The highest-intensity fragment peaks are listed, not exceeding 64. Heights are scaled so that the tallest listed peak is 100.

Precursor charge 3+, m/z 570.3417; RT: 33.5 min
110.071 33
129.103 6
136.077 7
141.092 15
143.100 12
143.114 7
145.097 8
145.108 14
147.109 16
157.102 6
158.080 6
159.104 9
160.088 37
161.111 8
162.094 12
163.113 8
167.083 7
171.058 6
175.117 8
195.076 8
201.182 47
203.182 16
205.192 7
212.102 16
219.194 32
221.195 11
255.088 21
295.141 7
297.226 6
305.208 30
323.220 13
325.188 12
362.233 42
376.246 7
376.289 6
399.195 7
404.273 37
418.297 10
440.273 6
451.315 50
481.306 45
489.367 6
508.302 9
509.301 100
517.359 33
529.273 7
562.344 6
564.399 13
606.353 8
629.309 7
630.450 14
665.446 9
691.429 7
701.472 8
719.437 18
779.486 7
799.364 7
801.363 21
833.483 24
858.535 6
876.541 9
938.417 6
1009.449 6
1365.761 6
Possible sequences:
1. (itraq8)-GFPINPNTLK(itraq8) (confident)
Formula: C65[13C]14H129N19[15N]2O20; Theoretical neutral mass: 1708.0133 Da; Matched intensity: 37%; Cleavages seen: 9 of 9; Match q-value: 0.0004; From protein: Pleckstrin homology-like domain family B member 2 (Phldb2, Q8K1N2); Location: 815-824; Measured neutral mass: 1708.003 Da
Annotated peaks: b2 509.301; y1 451.315; a2 481.306; b1 362.233; cleaved tag 305.208; b5 833.483; b4 719.437; y2 564.399; internal-PIN 325.188; y5 876.541; y3 665.446; b3 606.353; y4 779.486; y5-H2O 858.535

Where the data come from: Biological source: Mus musculus. Sample conditions: material: cultured fibroblast cells; time: 24 h treatment; medium: DMEM with 10% fetal bovine serum; mixed in run: normal NIH-3T3 and Ras-transformed NIH-3T3 cells treated with vehicle (DMSO), geldanamycin, PU-H71 or pochoxime A. Enzyme: trypsin. Tandem mass spectra were obtained on TripleTOF 5600.